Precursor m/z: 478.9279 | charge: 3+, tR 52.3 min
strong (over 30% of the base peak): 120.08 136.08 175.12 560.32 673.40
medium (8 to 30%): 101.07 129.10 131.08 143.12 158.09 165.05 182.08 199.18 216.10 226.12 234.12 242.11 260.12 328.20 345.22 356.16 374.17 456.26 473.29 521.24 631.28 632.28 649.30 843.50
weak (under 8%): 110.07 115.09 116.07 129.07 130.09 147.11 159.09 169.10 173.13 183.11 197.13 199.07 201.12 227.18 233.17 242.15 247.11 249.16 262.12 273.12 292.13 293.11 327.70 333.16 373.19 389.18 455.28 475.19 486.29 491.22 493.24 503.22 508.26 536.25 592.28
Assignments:
- Q immonium, 101.07
- F immonium, 120.08
- int(AG), 129.07
- a1, 131.08
- y1-NH3, 158.09
- int(LS-CO), 173.13
- y1, 175.12
- int(LS-H2O), 183.11
- int(IL-CO), 199.18
- int(LS), 201.12
- int(TN), 216.10
- int(IL), 227.18
- int(NF-CO), 234.12
- b2-H2O, 242.11
- int(AGI), 242.15
- b2, 260.12
- int(NF), 262.12
- int(SQG), 273.12
- y3-NH3, 328.20
- int(NFA), 333.16
- y3, 345.22
- b3-H2O, 356.16
- b3, 374.17
- y4-NH3, 456.26
- y4, 473.29
- a4, 493.24
- b4-H2O, 503.22
- b4, 521.24
- y5, 560.32
- b5, 592.28
- b6-H2O, 631.28
- b6, 649.30
- y6, 673.40
- y8, 843.50
Assignment: [Carbamidomethyl]-TTNFAGILSQGLR
Match confidence: 75%
Observed mass: 1433.762 Da

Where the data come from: Sample species: Homo sapiens. The study examines how NLRP6 regulates PTEN stability through autophagic degradation of p85α. NLRP6-neighbouring proteins were identified by APEX2 proximity labelling with streptavidin enrichment. Ubiquitination of p85α was detected by anti-Flag immunoprecipitation of Flag-tagged p85α followed by GeLC-MS/MS. The single run provided is the p85α ubiquitination analysis. Protein cleavage by trypsin. Fragment spectra were generated by HCD and measured on Q Exactive.